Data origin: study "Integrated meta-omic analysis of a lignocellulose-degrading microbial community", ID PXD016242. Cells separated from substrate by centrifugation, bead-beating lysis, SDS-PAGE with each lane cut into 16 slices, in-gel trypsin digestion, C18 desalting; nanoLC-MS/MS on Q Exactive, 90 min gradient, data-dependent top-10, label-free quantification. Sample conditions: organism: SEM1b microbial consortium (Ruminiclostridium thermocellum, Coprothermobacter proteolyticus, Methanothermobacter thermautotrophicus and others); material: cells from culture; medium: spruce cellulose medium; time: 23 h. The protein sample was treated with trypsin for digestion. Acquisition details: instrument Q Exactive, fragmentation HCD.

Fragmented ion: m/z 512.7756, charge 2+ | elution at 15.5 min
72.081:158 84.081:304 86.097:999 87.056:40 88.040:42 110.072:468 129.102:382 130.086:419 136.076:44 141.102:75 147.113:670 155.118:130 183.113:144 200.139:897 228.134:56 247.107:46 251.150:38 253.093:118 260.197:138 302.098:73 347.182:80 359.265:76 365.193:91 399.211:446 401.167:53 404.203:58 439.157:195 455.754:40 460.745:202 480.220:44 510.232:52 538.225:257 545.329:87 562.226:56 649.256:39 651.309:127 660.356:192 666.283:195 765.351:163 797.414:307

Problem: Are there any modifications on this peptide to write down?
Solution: No modifications to list.

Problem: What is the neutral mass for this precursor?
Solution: M = (m/z − 1.00728) × 2 = 1023.537 Da.

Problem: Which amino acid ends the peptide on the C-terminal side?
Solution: Residue: lysine (K).

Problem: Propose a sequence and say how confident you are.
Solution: NIHDADVIK - 0.99

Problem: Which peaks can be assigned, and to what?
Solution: 72.081 (immonium V), 84.081 (immonium K-NH3), 86.097 (immonium L/I), 87.056 (a1), 88.040 (immonium D), 110.072 (immonium H), 129.102 (y1-H2O), 130.086 (y1-NH3), 147.113 (y1), 200.139 (a2), 228.134 (b2), 251.150 (int(IH)), 253.093 (int(HD)), 260.197 (y2), 302.098 (int(DAD)), 347.182 (b3-H2O), 359.265 (y3), 365.193 (b3), 399.211 (y7++), 401.167 (int(DADV)), 439.157 (int(HDAD)), 455.754 (y8++), 480.220 (b4), 545.329 (y5), 649.256 (b6-NH3), 660.356 (y6), 666.283 (b6), 765.351 (b7), 797.414 (y7)

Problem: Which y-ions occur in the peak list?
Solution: y1, y2, y3, y5, y6, y7 and y8.